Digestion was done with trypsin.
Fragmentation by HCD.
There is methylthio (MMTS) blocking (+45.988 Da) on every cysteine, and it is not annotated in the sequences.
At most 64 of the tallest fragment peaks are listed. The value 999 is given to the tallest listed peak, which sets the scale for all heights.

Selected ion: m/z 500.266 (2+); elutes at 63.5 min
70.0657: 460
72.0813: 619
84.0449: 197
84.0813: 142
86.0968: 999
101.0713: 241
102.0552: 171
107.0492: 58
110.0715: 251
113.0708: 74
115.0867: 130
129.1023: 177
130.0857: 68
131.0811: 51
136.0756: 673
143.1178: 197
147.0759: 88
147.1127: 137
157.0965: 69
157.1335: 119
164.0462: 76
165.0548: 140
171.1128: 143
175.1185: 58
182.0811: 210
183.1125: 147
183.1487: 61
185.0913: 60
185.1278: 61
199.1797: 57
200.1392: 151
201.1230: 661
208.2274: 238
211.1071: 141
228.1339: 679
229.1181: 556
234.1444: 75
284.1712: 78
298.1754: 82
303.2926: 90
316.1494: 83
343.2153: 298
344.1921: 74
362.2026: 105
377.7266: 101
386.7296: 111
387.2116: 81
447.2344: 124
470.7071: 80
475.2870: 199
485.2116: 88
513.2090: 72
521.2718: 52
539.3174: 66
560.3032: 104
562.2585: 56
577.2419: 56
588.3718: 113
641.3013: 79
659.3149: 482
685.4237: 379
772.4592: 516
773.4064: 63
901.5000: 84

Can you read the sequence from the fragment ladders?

Neutral mass 998.517 Da (precursor m/z 500.266, 2+).

Series: y; read from: C-terminus; start: water plus a proton (19.018):
y1 147.1127: +128.0949 = K
y2 284.1712: +137.0585 = H
y3 447.2344: +163.0632 = Y
y4 562.2585: +115.0241 = D
y5 659.3149: +97.0564 = P
Remainder from the last y ion to MH+: 340.21 = a gap, not read here

Result: [340.21 Da]PDYHK, incomplete where a mass is shown.

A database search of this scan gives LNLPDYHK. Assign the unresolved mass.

340.21 Da is LNL, whose residues add up to 340.211.
Whole peptide: calculated 998.519 Da, measured 998.517.

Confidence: 0.99
Assigned peaks: [(147.1127, "y1 +K"), (284.1712, "y2 +H"), (447.2344, "y3 +Y"), (562.2585, "y4 +D"), (659.3149, "y5 +P"), (228.1339, "b2 +LN"), (129.1023, "y1-H2O"), (130.0857, "y1-NH3"), (641.3013, "y5-H2O"), (211.1071, "b2-NH3"), (200.1392, "a2"), (513.2090, "PDYH internal"), (70.0657, "Imm-P"), (84.0813, "Imm-K-NH3"), (86.0968, "Imm-L/I"), (110.0715, "Imm-H"), (136.0756, "Imm-Y")]